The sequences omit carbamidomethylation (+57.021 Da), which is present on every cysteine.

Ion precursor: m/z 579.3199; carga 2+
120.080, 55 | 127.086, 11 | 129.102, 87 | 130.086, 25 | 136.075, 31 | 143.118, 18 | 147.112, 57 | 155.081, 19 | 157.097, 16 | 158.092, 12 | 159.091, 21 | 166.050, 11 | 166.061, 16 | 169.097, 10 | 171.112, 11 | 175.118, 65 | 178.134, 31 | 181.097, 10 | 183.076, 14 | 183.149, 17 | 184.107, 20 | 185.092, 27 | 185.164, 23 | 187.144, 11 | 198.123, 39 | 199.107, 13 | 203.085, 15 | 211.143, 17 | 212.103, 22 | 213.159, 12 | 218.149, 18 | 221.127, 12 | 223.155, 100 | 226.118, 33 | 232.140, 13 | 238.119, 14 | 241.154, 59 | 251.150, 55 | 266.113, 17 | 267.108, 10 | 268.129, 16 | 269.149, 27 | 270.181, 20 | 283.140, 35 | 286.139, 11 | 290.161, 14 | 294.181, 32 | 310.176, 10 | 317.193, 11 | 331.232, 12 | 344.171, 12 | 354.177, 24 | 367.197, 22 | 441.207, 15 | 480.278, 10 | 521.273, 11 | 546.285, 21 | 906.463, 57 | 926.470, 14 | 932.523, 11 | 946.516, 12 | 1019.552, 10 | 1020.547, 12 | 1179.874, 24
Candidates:
1) [Delta:H(2)C(2)]-AQGAIAMASIAK | probable
PTMs: an acetaldehyde adduct on the N-terminus
Monoisotopic mass: 1156.6274 Da
Cleavages seen: 6 of 11
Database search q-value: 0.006
Taxon: Homo sapiens
Neutral mass: 1156.625 Da
Labelled peaks: 129.102 is y1-H2O | 130.086 is y1-NH3 | 147.112 is y1 | 198.123 is a2 | 218.149 is y2 | 226.118 is b2 | 266.113 is b3-NH3 | 283.140 is b3 | 331.232 is y3 | 354.177 is b4 | 521.273 is b6-NH3 | 932.523 is y10

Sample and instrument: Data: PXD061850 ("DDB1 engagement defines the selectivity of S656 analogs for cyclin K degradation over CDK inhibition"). The sample originates from Homo sapiens. The enzyme used for digestion was trypsin. Measured on Q Exactive HF (HCD).